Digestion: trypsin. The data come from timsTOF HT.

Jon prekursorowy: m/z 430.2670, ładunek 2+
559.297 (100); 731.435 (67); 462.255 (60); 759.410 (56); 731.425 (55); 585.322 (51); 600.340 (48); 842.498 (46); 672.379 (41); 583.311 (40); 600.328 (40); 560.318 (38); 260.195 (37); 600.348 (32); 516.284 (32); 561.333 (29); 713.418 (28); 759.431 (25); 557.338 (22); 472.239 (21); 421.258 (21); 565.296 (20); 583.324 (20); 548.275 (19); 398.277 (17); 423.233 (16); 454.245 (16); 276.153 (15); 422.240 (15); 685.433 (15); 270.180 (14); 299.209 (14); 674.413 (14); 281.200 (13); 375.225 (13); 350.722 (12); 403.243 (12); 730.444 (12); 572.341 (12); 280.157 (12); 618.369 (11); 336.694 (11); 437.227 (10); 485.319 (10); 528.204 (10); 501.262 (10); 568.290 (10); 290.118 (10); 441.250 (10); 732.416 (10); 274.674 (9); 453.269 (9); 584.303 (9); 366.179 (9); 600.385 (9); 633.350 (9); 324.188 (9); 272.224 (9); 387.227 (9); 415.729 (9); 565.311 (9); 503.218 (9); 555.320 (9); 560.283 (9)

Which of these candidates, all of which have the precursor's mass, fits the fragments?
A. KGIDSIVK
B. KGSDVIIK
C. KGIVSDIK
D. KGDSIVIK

Best fit: C
b and y ions with a match: 6 for A, 5 for B, 10 for C and 6 for D.

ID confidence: confident, 99%
Interpreted peaks:
462.255	y4
731.425	y7
600.340	b6
583.311	b6-NH3
260.195	y2
561.333	y5
713.418	b7
421.258	prec-H2O++
398.277	b4
270.180	int. GIV
299.209	b3
674.413	y6
281.200	b3-H2O
375.225	y3
572.341	a6